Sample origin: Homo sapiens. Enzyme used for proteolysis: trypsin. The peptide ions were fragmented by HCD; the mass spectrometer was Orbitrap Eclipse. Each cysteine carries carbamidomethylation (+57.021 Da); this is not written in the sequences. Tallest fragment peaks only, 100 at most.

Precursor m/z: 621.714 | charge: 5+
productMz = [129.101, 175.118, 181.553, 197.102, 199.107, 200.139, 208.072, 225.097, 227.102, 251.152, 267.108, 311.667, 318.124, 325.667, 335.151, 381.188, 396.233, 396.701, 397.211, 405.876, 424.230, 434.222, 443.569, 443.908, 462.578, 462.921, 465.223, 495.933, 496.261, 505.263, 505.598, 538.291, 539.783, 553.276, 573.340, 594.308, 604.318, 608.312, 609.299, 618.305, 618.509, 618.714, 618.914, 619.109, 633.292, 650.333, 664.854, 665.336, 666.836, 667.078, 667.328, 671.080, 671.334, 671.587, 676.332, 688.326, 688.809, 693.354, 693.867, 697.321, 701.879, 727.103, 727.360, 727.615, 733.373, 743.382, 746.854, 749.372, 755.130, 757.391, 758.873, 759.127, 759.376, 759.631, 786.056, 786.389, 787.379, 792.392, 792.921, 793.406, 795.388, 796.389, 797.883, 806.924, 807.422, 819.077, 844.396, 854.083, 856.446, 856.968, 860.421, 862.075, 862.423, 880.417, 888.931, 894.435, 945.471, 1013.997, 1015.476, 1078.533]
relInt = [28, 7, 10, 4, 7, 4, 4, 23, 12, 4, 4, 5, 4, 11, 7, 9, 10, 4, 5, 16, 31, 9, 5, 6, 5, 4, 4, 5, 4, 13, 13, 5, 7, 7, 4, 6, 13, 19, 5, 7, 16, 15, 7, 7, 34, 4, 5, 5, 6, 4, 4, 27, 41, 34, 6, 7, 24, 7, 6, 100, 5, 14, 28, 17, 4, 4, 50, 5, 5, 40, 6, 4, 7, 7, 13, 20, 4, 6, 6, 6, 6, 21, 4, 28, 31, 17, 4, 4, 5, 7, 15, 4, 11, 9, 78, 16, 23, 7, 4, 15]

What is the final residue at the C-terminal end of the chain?
R (arginine).

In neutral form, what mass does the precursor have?
(m/z − 1.00728) × 5 = 3103.534 Da.

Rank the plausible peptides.
#1 AKSHPEVSIEHLGQVVQCSREEGLVCR | 99%

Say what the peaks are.
| m/z | ion |
|---|---|
| 175.118 | y1 |
| 197.102 | internal SH-CO |
| 199.107 | internal PE-CO |
| 200.139 | b2 |
| 225.097 | internal SH |
| 227.102 | internal PE |
| 251.152 | internal HL |
| 267.108 | internal EH |
| 318.124 | y2-NH3 |
| 325.667 | b6²⁺ |
| 335.151 | y2 |
| 396.233 | a4 |
| 405.876 | b11³⁺ |
| 424.230 | b4 |
| 434.222 | y3 |
| 443.569 | b12³⁺ |
| 462.578 | b13³⁺ |
| 465.223 | y11³⁺ |
| 505.263 | b14³⁺ |
| 505.598 | b14³⁺ M+1 |
| 538.291 | b15³⁺ |
| 539.783 | b10²⁺ |
| 553.276 | y9²⁺ |
| 604.318 | y5 |
| 608.312 | b11²⁺ |
| 618.305 | parent-NH3⁵⁺ |
| 618.509 | parent-NH3⁵⁺ M+1 |
| 618.714 | parent-NH3⁵⁺ M+2 |
| 618.914 | parent-NH3⁵⁺ M+3 |
| 633.292 | y10²⁺ |
| 650.333 | b6 |
| 664.854 | b12²⁺ |
| 667.328 | b18³⁺ |
| 676.332 | y17³⁺ |
| 688.326 | y11-H2O²⁺ |
| 688.809 | y11-NH3²⁺ |
| 693.354 | b13²⁺ |
| 697.321 | y11²⁺ |
| 733.373 | y6 |
| 746.854 | y12²⁺ |
| 757.391 | b14²⁺ |
| 786.056 | y20³⁺ |
| 786.389 | y20³⁺ M+1 |
| 787.379 | y13-H2O²⁺ |
| 796.389 | y13²⁺ |
| 806.924 | b15²⁺ |
| 807.422 | b15²⁺ M+1 |
| 819.077 | y21³⁺ |
| 844.396 | y7-H2O |
| 856.446 | b16²⁺ |
| 860.421 | y14²⁺ |
| 862.423 | y7 |
| 880.417 | y15-NH3²⁺ |
| 888.931 | y15²⁺ |
| 894.435 | y23³⁺ |
| 945.471 | y16²⁺ |
| 1013.997 | y17²⁺ |

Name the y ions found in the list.
y1, y2, y3, y5, y6, y7, y9, y10, y11, y12, y13, y14, y15, y16, y17, y20, y21 and y23.

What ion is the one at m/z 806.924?
You are looking at b15²⁺ at m/z 806.924, which corresponds to the first 15 residues (AKSHPEVSIEHLGQV), charge 2+.

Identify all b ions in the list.
b2, b4, b6, b10, b11, b12, b13, b14, b15, b16 and b18.